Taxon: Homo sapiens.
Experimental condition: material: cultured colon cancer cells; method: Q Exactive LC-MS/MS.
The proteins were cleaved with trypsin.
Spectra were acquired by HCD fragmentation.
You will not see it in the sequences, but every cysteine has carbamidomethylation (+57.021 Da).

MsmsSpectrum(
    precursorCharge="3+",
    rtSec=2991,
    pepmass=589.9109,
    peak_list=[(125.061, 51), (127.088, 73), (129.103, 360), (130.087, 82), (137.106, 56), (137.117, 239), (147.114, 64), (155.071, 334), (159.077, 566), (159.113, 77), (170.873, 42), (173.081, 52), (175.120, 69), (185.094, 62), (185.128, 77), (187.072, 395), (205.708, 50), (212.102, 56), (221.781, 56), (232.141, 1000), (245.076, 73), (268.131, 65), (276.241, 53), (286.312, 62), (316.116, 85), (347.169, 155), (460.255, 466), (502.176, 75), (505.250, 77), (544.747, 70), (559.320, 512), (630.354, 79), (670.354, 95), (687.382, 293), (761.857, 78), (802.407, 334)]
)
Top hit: DAEDAMDAM[+15.9949]DGAVLDGR (55%); or DAEDAM[+15.9949]DAMDGAVLDGR (45%)
These differ only in where the modification sits.
Organism: Homo sapiens
Annotated peaks (best match): a2 = 159.077, y1 = 175.120, b2 = 187.072, y2 = 232.141, internal ED = 245.076, b3 = 316.116, y3 = 347.169, y4 = 460.255, b5 = 502.176, y5 = 559.320, y6 = 630.354, y7-17 = 670.354, y7 = 687.382, y8 = 802.407